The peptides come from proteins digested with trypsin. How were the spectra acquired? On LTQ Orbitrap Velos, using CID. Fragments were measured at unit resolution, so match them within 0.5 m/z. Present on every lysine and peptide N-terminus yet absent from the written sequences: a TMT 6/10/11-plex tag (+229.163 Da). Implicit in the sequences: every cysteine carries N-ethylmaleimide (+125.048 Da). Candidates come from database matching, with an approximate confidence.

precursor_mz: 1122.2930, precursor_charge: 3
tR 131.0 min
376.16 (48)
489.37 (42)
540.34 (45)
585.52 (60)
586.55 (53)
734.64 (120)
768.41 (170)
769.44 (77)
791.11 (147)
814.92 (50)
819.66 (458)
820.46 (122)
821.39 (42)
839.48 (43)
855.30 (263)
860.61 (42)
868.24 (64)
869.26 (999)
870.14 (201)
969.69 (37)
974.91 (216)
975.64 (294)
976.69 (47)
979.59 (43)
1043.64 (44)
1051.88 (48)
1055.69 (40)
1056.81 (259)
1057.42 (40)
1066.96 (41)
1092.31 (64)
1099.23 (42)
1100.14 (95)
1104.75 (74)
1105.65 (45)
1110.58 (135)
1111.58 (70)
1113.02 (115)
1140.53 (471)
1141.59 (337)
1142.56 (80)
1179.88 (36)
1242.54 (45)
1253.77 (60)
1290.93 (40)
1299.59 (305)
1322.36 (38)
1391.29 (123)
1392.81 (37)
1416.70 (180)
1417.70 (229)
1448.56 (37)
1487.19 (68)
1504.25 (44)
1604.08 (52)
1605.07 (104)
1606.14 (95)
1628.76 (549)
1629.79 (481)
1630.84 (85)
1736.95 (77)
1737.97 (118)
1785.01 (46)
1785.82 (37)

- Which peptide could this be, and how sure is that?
  1. YFLDNLDKLGVPDYIPSQQDILLAR - 99%

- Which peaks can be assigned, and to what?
  869.26 b11++ | 1628.76 y14 | 1629.79 y14 13C | 1140.53 y10 | 819.66 b10++ | 1141.59 y10 13C | 1299.59 y21++ | 855.30 y15-H2O++ | 1056.81 b14++ | 974.91 b13++ | 1416.70 y12 | 768.41 b4 | 791.11 b9++ or y19+++ | 1110.58 b7 | 734.64 b8++ | 1113.02 b15++ | 1736.95 b11 | 769.44 b4 13C | 1111.58 b7 13C | 1253.77 y11 | 814.92 y14++ | 1785.01 y16 | 540.34 b2 | 1504.25 b22++ | 1043.64 y9 | 1785.82 y16 13C